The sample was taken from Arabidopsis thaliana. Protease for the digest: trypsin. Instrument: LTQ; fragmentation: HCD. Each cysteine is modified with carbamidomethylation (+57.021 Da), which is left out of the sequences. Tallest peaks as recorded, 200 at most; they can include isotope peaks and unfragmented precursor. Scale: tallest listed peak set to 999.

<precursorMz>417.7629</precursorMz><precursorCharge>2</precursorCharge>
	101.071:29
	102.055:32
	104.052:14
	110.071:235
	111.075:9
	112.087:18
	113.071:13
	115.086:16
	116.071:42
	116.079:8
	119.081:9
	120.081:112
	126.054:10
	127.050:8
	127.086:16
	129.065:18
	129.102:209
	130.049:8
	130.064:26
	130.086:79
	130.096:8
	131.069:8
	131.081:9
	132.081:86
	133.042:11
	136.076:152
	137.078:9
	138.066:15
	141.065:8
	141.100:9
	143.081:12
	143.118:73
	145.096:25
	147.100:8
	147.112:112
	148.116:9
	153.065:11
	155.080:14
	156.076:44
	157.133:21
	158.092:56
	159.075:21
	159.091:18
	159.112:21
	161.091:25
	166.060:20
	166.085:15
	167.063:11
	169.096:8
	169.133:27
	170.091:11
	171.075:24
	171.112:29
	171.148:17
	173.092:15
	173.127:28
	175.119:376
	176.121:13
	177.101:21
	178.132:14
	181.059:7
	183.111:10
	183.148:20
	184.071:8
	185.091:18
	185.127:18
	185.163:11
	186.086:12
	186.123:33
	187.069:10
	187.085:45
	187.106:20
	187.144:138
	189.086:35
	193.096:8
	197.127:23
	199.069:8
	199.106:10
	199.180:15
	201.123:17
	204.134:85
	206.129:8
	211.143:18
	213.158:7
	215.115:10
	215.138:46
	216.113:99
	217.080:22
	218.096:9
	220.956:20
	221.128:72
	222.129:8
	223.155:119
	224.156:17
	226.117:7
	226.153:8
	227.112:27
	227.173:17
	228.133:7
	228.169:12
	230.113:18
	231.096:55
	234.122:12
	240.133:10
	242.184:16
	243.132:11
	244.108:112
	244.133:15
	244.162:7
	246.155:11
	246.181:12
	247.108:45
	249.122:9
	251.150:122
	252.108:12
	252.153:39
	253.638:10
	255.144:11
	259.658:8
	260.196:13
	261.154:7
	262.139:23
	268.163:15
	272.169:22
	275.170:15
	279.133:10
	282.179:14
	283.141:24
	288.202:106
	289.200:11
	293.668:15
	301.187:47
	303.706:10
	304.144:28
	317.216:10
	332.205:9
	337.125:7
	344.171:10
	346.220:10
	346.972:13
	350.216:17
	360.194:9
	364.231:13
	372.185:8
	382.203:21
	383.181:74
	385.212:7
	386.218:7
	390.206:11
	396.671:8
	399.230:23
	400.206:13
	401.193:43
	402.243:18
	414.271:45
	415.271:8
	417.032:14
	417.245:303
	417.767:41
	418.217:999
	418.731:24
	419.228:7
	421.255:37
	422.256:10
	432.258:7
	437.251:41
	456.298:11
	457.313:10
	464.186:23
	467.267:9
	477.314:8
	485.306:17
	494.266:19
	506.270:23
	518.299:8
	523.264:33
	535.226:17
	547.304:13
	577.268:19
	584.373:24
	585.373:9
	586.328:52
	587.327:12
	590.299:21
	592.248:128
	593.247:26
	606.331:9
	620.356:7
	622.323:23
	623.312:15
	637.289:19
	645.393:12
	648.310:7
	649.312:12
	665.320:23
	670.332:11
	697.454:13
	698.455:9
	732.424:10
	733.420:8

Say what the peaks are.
{"110.071": "imm H", "111.075": "imm H isotope", "129.102": "y1-H2O+", "130.086": "y1-NH3+", "147.112": "y1+", "148.116": "y1+ isotope", "186.123": "y2-H2O+", "187.106": "y2-NH3+", "204.134": "y2+", "223.155": "a2+", "224.156": "a2+ isotope", "251.150": "b2+", "252.153": "b2+ isotope", "259.658": "b5++", "268.163": "internal VAP", "282.179": "internal APL", "317.216": "y3+", "332.205": "b3-H2O+", "350.216": "b3+", "414.271": "y4+", "415.271": "y4+ isotope", "421.255": "b4+", "422.256": "b4+ isotope", "485.306": "y5+", "584.373": "y6+", "585.373": "y6+ isotope", "697.454": "y7+", "698.455": "y7+ isotope"}

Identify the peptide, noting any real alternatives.
HLVAPLGK
P(correct): 99%

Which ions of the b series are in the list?
b2, b3, b4 and b5.

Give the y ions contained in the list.
y1, y2, y3, y4, y5, y6 and y7.